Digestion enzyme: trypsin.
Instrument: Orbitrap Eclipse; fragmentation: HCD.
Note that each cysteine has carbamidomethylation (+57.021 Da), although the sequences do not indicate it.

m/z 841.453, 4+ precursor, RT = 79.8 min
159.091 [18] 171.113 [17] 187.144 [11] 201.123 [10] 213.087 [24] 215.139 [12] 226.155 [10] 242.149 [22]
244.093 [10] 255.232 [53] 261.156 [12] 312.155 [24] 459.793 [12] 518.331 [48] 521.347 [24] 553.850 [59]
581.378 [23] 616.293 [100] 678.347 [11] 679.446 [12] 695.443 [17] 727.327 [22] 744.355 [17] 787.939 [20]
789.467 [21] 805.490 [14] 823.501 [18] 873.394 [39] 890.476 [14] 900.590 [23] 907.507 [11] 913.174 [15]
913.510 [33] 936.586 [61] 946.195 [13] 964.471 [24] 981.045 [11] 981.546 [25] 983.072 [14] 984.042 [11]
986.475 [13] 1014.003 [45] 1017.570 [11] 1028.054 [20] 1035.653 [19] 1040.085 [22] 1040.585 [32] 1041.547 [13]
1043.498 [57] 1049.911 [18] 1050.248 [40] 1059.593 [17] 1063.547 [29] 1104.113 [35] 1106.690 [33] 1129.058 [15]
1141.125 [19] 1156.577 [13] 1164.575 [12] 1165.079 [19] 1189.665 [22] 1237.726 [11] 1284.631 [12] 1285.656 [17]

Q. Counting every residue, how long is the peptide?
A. It contains 32 residues.

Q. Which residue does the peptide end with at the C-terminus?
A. Lysine, K.

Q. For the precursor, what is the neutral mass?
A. From (m/z − 1.00728) × 4 we get 3361.783 Da.

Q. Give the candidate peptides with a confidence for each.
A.
  GLAPKLVGSLVAMVVSDRVADQLGLEQPEENK: 99%

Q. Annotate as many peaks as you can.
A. 171.113 = b2, 201.123 = SL internal, 226.155 = PK internal, 242.149 = b3, 244.093 = DQ internal, 261.156 = y2, 459.793 = b10-H2O 2+, 518.331 = b11 2+, 553.850 = b12 2+, 616.293 = y5, 679.446 = b7, 727.327 = y6-NH3, 744.355 = y6, 805.490 = b9-H2O, 823.501 = b9, 873.394 = y7, 936.586 = b10, 964.471 = y17 2+, 986.475 = y8, 1014.003 = y18 2+, 1035.653 = b11, 1040.085 = b21 2+, 1040.585 = b21 2+ M+1, 1043.498 = y9, 1063.547 = y19 2+, 1104.113 = b22 2+, 1106.690 = b12, 1129.058 = y20 2+, 1156.577 = y10, 1164.575 = y21 2+, 1165.079 = y21 2+ M+1, 1237.726 = b13, 1284.631 = y11

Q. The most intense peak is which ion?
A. m/z 616.293 = y5; the last 5 residues (PEENK), charge 1+.

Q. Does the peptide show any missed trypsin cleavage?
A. 2 skipped, after K5 and R18.

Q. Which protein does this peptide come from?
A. LD43650p (Mtch, Q9V3Y4), residues 86 to 117.

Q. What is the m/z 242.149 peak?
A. m/z 242.149 is b3: the first 3 residues (GLA), charge 1+.